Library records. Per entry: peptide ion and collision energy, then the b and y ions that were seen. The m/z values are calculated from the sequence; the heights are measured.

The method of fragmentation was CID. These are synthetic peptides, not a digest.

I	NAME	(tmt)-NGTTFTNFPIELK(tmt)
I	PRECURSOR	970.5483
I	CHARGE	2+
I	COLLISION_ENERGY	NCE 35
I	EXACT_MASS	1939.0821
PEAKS
344.213	700 b1
376.276	3301 y1
401.235	600 b2
488.307	200 y6^2
489.360	3201 y2
502.282	1200 b3
603.330	1801 b4
618.402	2300 y3
731.486	500 y4
750.398	2200 b5
828.539	10000 y5
851.446	2100 b6
975.608	1200 y6
1089.651	2000 y7
1112.557	6499 b8
1190.698	2800 y8
1209.610	300 b9
1322.694	1300 b10
1337.767	1400 y9
1438.814	1200 y10
1451.737	2300 b11
1539.862	300 y11
1564.821	1500 b12
1596.883	800 y12
$$$$

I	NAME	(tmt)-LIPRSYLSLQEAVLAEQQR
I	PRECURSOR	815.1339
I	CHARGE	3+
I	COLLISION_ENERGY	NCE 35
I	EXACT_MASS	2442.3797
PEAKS
303.178	200 y2
316.162	100 y5^2
343.254	1500 b1
355.250	400 b4^2
372.704	100 y6^2
398.766	300 b5^2
431.236	2000 y3
456.338	1801 b2
457.756	500 y8^2
480.297	200 b6^2
536.839	700 b7^2
553.391	100 b3
560.279	1700 y4
580.355	1400 b8^2
586.307	100 y10^2
631.316	3799 y5
636.898	1899 b9^2
642.849	100 y11^2
686.365	600 y12^2
700.927	4800 b10^2
709.492	200 b4
742.907	200 y13^2
744.400	5298 y6
765.448	10000 b11^2
796.524	100 b5
800.967	8901 b12^2
843.468	2600 y7
850.501	9800 b13^2
907.043	5498 b14^2
914.505	3701 y8
942.561	2800 b15^2
946.005	200 y16^2
959.588	100 b6
994.532	2500 y17^2
1007.083	3000 b16^2
1043.548	2100 y9
1051.074	2000 y18^2
1071.112	200 b17^2
1072.672	500 b7
1135.141	1700 b18^2
1159.704	500 b8
1171.607	1000 y10
1272.788	600 b9
1284.691	300 y11
1371.723	300 y12
1400.846	200 b10
1529.889	100 b11
1647.870	100 y14
1699.994	100 b13
1734.902	100 y15
$$$$

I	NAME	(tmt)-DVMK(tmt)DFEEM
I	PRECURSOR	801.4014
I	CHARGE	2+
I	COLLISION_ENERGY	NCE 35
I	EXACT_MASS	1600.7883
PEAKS
345.197	1200 b1
444.266	500 b2
466.786	600 b4^2
524.299	10000 b5^2
575.306	400 b3
597.833	1000 b6^2
629.306	200 y8^2
662.355	5298 b7^2
670.239	300 y5
726.876	5000 b8^2
932.564	100 b4
1027.497	500 y6
1047.591	300 b5
1158.537	800 y7
1194.659	100 b6
1257.606	1000 y8
1323.702	100 b7
$$$$

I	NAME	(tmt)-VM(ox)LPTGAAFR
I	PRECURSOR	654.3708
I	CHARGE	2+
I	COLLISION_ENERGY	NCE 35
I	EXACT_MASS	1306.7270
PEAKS
329.239	100 b1
589.358	100 b3
622.331	10000 y6
719.383	200 y7
915.517	200 b7
979.503	200 y9
986.554	100 b8
1133.623	100 b9
$$$$

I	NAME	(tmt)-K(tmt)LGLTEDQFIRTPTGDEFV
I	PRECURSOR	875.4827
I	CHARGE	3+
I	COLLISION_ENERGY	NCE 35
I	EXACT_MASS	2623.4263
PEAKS
265.155	182 y2
350.760	182 b2^2
379.270	546 b3^2
435.812	546 b4^2
486.336	728 b5^2
550.858	1818 b6^2
587.428	546 b1
608.371	10000 b7^2
672.400	3637 b8^2
700.512	364 b2
745.935	4547 b9^2
757.534	546 b3
764.346	1091 y7
802.477	2729 b10^2
827.391	2547 y14^2
865.394	364 y8
880.527	1091 b11^2
931.051	2365 b12^2
1021.495	1637 y9
1030.101	1455 b14^2
1058.612	909 b15^2
1100.708	364 b6
1116.125	4547 b16^2
1134.579	909 y10
1180.647	7456 b17^2
1215.735	909 b7
1254.181	909 b18^2
1281.647	546 y11
1409.706	1091 y12
1524.733	364 y13
$$$$

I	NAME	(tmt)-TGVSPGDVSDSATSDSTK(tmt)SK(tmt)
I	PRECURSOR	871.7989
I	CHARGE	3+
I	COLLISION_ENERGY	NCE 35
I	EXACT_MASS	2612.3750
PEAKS
331.218	600 b1
376.276	700 y1
388.239	1200 b2
410.786	200 y3^2
461.310	300 y4^2
463.308	1300 y2
487.308	3201 b3
504.826	10000 y5^2
562.340	500 y6^2
574.340	4099 b4
605.856	1000 y7^2
656.380	1500 y8^2
691.898	700 y9^2
728.414	400 b6
735.414	8901 y10^2
792.928	1000 y11^2
820.566	1300 y3
836.444	1899 y12^2
843.441	7202 b7
885.978	6802 y13^2
921.613	700 y4
942.509	1500 b8
943.491	1000 y14^2
972.002	800 y15^2
1008.645	1899 y5
1020.529	5098 y16^2
1029.541	500 b9
1064.045	4500 y17^2
1076.045	1600 b18^2
1113.579	500 y18^2
1119.561	1000 b19^2
1123.672	1000 y6
1142.089	2200 y19^2
1144.568	4900 b10
1210.704	2100 y7
1231.600	500 b11
1302.637	400 b12
1311.752	1300 y8
1382.789	300 y9
1403.685	200 b13
1469.821	600 y10
1490.717	100 b14
1584.848	200 y11
1605.744	2500 b15
1671.880	300 y12
1770.948	100 y13
1885.975	100 y14
$$$$

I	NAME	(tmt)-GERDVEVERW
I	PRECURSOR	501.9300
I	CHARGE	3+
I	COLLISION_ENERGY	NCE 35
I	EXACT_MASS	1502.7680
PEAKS
287.192	2727 b1
344.185	10000 b4^2
361.198	2727 y2
416.234	1818 b2
458.240	5454 b6^2
490.241	1818 y3
507.775	1818 b7^2
544.778	2727 y8^2
572.335	7271 b3
589.309	3635 y4
718.352	1818 y5
817.420	2727 y6
$$$$

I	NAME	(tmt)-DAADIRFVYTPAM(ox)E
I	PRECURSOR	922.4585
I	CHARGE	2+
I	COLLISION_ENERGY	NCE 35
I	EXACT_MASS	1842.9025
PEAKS
295.096	200 y2
345.197	1200 b1
366.133	100 y3
416.234	500 b2
463.186	1300 y4
487.271	600 b3
559.314	200 b8^2
564.233	400 y5
565.271	100 y9^2
602.298	10000 b4
640.845	400 b9^2
679.326	100 y11^2
691.369	1300 b10^2
715.382	300 b5
727.297	100 y6
739.896	100 b11^2
775.414	2300 b12^2
826.365	500 y7
848.932	1300 b13^2
871.484	400 b6
1018.552	200 b7
1117.620	700 b8
1129.535	300 y9
1242.619	4900 y10
1280.684	900 b9
1357.646	200 y11
1381.731	1801 b10
1428.683	200 y12
1499.720	500 y13
1549.821	200 b12
$$$$

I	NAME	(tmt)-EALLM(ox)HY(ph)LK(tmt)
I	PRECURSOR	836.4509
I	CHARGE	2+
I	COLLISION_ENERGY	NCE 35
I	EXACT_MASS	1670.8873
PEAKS
359.213	700 b1
376.276	3000 y1
430.250	600 b2
489.360	900 y2
508.746	100 y5^2
543.334	1100 b3
565.288	200 y6^2
592.275	200 b7^2
621.830	300 y7^2
648.817	200 b8^2
656.418	1801 b4
657.348	900 y8^2
732.389	800 y3
803.453	10000 b5
869.448	1000 y4
940.512	500 b6
1016.484	800 y5
1129.568	500 y6
1183.542	500 b7
1242.652	300 y7
1296.626	1500 b8
1313.689	500 y8
$$$$

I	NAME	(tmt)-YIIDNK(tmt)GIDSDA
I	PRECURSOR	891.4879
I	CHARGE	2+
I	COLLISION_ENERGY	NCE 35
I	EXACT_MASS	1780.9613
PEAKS
393.234	900 b1
506.318	800 b2
603.368	400 b6^2
619.402	600 b3
631.879	500 b7^2
688.421	1100 b8^2
734.429	4199 b4
745.935	10000 b9^2
789.451	1000 b10^2
846.964	7300 b11^2
848.472	1899 b5
934.504	200 y7
1048.547	2800 y8
1163.574	500 y9
1276.658	500 y10
1389.742	300 y11
$$$$

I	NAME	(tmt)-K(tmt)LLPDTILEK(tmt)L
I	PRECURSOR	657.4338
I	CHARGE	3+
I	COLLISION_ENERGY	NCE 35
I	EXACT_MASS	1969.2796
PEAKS
294.218	1348 b1^2
350.760	3821 b2^2
407.302	8651 b3^2
455.828	225 b4^2
489.360	3033 y2
513.342	10000 b5^2
563.865	3483 b6^2
579.353	562 y8^2
587.428	562 b1
618.402	3708 y3
620.407	6177 b7^2
635.895	674 y9^2
676.950	3483 b8^2
700.512	562 b2
731.486	4493 y4
741.471	2921 b9^2
813.596	1910 b3
844.570	1011 y5
945.618	4046 y6
1025.676	337 b5
1060.645	225 y7
1126.724	225 b6
1157.698	4380 y8
1239.808	225 b7
1270.782	225 y9
$$$$